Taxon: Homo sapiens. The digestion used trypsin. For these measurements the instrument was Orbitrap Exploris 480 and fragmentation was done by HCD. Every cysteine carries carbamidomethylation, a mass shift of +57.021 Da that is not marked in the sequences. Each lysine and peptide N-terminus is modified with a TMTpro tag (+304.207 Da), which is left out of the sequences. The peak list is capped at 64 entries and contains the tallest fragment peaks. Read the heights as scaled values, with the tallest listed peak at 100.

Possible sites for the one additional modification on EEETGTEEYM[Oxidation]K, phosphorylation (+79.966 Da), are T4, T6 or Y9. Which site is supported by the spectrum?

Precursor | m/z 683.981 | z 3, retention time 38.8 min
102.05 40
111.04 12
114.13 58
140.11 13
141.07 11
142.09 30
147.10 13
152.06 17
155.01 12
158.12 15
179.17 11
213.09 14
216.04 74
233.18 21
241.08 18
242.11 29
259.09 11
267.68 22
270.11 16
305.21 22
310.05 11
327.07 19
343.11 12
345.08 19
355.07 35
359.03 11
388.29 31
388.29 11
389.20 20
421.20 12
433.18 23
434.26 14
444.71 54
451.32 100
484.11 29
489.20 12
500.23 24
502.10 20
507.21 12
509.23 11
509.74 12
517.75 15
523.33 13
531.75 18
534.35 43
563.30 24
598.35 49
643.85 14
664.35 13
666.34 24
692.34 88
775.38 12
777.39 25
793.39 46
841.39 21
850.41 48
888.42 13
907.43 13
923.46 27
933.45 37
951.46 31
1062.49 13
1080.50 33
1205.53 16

The modified site is Y9, giving EEETGTEEY[Phospho]M[Oxidation]K. On the basis of y(3) at 841.39, b(6) at 951.46 and b(7) at 1080.50, the site that fits is Y9, not T6. The fragment evidence, b(4) at 793.39, b(5) at 850.41 and b(7) at 1080.50, agrees with Y9 but not with T4.

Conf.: 99%
Annotated peaks:
102.05: immonium E
216.04: immonium Y(ph)
305.21: cleaved tag
389.20: y(3)-CH4SO^2
421.20: y(3)^2
434.26: b(1)
451.32: y(1)
534.35: y(2)-CH4SO
563.30: b(2)
598.35: y(2)
664.35: a(3)
692.34: b(3)
775.38: b(4)-H2O
777.39: y(3)-CH4SO
793.39: b(4)
841.39: y(3)
850.41: b(5)
923.46: a(6)
933.45: b(6)-H2O
951.46: b(6)
1062.49: b(7)-H2O
1080.50: b(7)